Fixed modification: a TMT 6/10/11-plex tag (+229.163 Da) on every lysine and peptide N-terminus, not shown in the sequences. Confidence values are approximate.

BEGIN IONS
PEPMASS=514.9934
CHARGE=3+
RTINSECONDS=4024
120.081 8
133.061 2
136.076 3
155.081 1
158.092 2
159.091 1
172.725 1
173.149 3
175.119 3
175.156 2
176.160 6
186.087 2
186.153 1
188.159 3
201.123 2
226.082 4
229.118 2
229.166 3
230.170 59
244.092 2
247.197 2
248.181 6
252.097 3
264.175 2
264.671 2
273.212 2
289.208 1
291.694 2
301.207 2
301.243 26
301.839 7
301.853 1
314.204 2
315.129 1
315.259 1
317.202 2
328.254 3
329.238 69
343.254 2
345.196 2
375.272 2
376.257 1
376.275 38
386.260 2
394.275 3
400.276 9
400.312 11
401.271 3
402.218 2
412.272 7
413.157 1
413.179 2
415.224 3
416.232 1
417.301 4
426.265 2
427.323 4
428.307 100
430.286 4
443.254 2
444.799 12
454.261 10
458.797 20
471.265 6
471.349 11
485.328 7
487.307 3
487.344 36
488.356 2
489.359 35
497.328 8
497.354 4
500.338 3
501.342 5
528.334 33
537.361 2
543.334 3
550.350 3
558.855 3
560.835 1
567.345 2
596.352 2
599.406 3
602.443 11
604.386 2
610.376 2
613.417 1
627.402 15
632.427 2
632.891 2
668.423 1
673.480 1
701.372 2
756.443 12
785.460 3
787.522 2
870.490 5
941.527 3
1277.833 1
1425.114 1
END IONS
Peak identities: 376.275: y1 +K | 489.359: y2 +L | 602.443: y3 +L | 673.480: y4 +A | 787.522: y5 +N | 329.238: b1 +V | 400.276: b2 +A | 528.334: b3 +Q | 627.402: b4 +V | 756.443: b5 +E | 870.490: b6 +N | 941.527: b7 +A | 471.349: y2-H2O | 610.376: b4-NH3 | 301.243: a1 | 500.338: a3 | 599.406: a4 | 315.129: int ENA | 230.170: cleaved tag
Sequence: VAQVENALLK
Conf.: 99%
Mods: only the fixed ones
Formula: C64[13C]8H125N15[15N]2O19
Calculated monoisotopic mass: 1541.9547 Da
Precursor error: +2.4 ppm
Matched intensity: 46%
Bond coverage: 9 of 9
Source protein: Hemocyanin type 1 (A0A7R6RYX0)
Neutral mass: 1541.958 Da
Order not shown by the fragments: none

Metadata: Species sampled: Haliotis discus hannai. Conditions of this sample: run type: fraction series; material: cerebral ganglion; time of day: 00:00 (group D) and 12:00 (group L) mixed in TMT set. Proteolysis: trypsin. Spectra from LTQ FT, fragmentation method HCD.